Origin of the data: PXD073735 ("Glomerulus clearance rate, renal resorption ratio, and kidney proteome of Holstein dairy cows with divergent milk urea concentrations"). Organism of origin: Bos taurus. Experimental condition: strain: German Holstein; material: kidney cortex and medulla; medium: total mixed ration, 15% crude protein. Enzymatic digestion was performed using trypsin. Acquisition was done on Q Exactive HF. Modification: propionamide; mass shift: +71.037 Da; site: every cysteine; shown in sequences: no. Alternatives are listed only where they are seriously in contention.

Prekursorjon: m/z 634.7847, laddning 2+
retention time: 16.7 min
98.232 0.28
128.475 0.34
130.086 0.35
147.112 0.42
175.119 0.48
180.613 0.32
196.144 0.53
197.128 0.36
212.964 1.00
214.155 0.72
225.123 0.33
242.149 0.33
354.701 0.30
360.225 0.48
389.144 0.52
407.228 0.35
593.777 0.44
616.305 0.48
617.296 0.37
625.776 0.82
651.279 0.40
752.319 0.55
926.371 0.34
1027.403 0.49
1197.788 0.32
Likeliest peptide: QLTCTEEM[Oxidation]AR
Reliability: 99%
Formula: C49H85N15O20S2
Monoisotopic mass: 1267.5537 Da
Precursor mass error: +0.9 ppm
Explained intensity: 39%
Cleavages seen: 5 of 9
Protein match: Na(+)/H(+) exchange regulatory cofactor NHE-RF (NHERF2, G3N1L5)
Species: Bos taurus
Measured neutral mass: 1267.555 Da
Matched peaks:
98.232 0.28 "unknown"
128.475 0.34 "unknown"
130.086 0.35 "unknown"
147.112 0.42 "unknown"
175.119 0.48 "y1"
180.613 0.32 "unknown"
196.144 0.53 "unknown"
197.128 0.36 "unknown"
212.964 1.00 "unknown"
214.155 0.72 "a2"
225.123 0.33 "b2-NH3"
242.149 0.33 "b2"
354.701 0.30 "unknown"
360.225 0.48 "unknown"
389.144 0.52 "unknown"
407.228 0.35 "unknown"
593.777 0.44 "unknown"
616.305 0.48 "unknown"
617.296 0.37 "unknown"
625.776 0.82 "prec-H2O^2"
651.279 0.40 "y5"
752.319 0.55 "y6"
926.371 0.34 "y7"
1027.403 0.49 "y8"
1197.788 0.32 "unknown"